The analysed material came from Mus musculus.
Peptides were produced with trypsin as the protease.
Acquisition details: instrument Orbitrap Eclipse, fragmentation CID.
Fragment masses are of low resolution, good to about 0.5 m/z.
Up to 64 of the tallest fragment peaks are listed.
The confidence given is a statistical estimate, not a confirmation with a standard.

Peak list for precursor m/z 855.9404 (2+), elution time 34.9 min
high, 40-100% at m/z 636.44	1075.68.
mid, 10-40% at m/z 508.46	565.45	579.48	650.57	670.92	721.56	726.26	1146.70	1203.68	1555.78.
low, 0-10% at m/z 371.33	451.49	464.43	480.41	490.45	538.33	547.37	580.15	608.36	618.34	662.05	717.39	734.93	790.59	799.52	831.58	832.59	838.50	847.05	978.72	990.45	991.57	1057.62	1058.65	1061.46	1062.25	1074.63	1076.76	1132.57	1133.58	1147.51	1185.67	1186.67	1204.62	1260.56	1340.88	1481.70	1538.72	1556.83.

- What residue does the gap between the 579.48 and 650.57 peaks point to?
  Gap: 71.09 | Match: alanine (A) | Residue mass: 71.04

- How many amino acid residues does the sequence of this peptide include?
  Its length is 14 residues.

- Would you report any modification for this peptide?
  Yes, as follows: acetylation on the N-terminus and a TMTpro tag on K14.

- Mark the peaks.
  y1 +K[TMTpro] (451.49), y3 +AG (579.48), y4 +A (650.57), y5 +A (721.56), y8 +PEQ (1075.68), y9 +A (1146.70), y11 +HG (1340.88), y11++ (670.92), y12++ +Q (734.93), y13++ +E (799.52), b5 (565.45), b6 +A (636.44), b9 +PEQ (990.45), b10 +A (1061.46), b11 +A (1132.57), y6-NH3 (832.59), y8-H2O (1057.62), y8-NH3 (1058.65), y12-H2O++ (726.26), y13-H2O++ (790.59), a4 (480.41), a6 (608.36), y2 or b4 (508.46), y10 or b12 (1203.68), p-H2O++ (847.05), b9 isotope (991.57), y8 isotope (1076.76), b11 isotope (1133.58), y9 isotope (1147.51)

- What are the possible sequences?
  [Acetyl]-AEQHGAPEQAAAGK[TMTpro] (0.99)

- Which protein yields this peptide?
  Beta-crystallin B3 (Crybb3, Q9JJU9), residues 2 to 15.

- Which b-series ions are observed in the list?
  b5, b6, b9, b10 and b11.

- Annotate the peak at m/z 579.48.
  Assignment for m/z 579.48: y3, i.e. the last 3 residues (AGK), charge 1+.